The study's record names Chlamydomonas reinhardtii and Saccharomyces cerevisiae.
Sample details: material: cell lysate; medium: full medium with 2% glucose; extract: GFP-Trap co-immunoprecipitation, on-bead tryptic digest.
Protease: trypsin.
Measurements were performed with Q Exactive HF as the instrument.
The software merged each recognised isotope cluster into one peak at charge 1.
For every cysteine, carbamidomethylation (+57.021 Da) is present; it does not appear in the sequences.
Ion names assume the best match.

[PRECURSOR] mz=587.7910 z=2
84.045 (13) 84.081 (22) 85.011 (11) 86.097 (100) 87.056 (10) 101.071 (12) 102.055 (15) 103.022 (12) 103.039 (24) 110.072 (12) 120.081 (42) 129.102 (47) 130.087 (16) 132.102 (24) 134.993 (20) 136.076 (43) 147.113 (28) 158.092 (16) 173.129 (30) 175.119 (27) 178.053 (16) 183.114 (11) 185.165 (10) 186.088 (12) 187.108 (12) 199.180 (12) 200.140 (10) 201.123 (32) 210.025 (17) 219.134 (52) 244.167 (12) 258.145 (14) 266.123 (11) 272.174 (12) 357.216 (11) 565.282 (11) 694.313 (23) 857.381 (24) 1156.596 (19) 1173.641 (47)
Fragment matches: 132.102 is y1 +L, 219.134 is y2 +S, 694.313 is b6, 857.381 is b7 +Y, 102.055 is a1, 201.123 is a2, 84.045 is imm E-H2O, 86.097 is imm L/I, 101.071 is imm Q, 110.072 is imm H, 136.076 is imm Y
Top candidate: EVHQAEYVSL
Confidence: confident, 98%
Molecular formula: C52H79N13O18; Theoretical neutral mass: 1173.5666 Da; Matched intensity: 39%; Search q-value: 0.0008; Protein's organism: Saccharomyces cerevisiae; Observed mass: 1173.567 Da; Specificity: one end was not made by the enzyme